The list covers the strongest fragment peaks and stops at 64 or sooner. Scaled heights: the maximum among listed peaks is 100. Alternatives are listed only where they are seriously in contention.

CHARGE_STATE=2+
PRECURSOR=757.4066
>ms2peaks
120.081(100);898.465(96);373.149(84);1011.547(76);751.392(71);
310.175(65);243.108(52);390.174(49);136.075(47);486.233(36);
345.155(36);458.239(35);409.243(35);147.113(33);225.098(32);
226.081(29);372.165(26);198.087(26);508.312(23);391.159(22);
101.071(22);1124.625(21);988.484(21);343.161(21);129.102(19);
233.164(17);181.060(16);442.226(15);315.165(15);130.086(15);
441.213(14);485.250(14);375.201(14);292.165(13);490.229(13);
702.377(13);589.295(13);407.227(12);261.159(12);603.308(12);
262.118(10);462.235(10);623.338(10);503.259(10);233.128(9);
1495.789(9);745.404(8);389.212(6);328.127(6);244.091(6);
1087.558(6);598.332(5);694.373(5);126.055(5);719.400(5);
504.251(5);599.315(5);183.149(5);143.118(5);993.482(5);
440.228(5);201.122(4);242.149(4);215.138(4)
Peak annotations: 147.11 (y(1) +K) | 310.18 (y(2) +Y) | 409.24 (y(3) +V) | 508.31 (y(4) +V) | 623.34 (y(5) +D) | 694.37 (y(6) +A) | 751.39 (y(7) +G) | 898.47 (y(8) +F) | 1011.55 (y(9) +L) | 1124.63 (y(10) +L) | 243.11 (b(2) +QN) | 390.17 (b(3) +F) | 503.26 (b(4) +L) | 129.10 (y(1)-H2O) | 130.09 (y(1)-NH3) | 292.17 (y(2)-H2O) | 225.10 (b(2)-H2O) | 226.08 (b(2)-NH3) | 372.17 (b(3)-H2O) | 373.15 (b(3)-NH3) | 485.25 (b(4)-H2O) | 486.23 (b(4)-NH3) | 598.33 (b(5)-H2O) | 599.32 (b(5)-NH3) | 745.40 (b(6)-H2O) | 988.48 (b(9)-H2O) | 1087.56 (b(10)-H2O) | 101.07 (a(1)) | 233.16 (int(FL-CO)) | 244.09 (int(GAD)) | 261.16 (int(FL)) | 262.12 (int(NF)) | 343.16 (int(GADV)) | 375.20 (int(NFL)) | 391.16 (int(FGAD)) | 120.08 (immonium F) | 136.08 (immonium Y)
Possible sequences:
1. QNFLLFGADVVYK: confident
Modified residues: none
Calculated mass: 1512.7977 Da
Share of listed intensity explained: 79%
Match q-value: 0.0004
From protein: Bactericidal permeability-increasing protein (BPI, P17213)
Protein positions: 475-487
Neutral mass: 1512.799 Da

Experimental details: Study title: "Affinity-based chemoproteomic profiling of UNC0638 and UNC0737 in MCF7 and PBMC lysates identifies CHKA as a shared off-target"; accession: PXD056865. Organism of origin: Homo sapiens. Sample conditions: strain: peripheral blood mononuclear cells; material: whole cell lysate; extract: affinity pull-down on immobilised UNC0965 (biotinylated UNC0638). Peptides were produced with trypsin as the protease. Measurements were performed with Q Exactive as the instrument. Processing: isotope clusters collapsed and converted to charge 1; other peaks left as measured.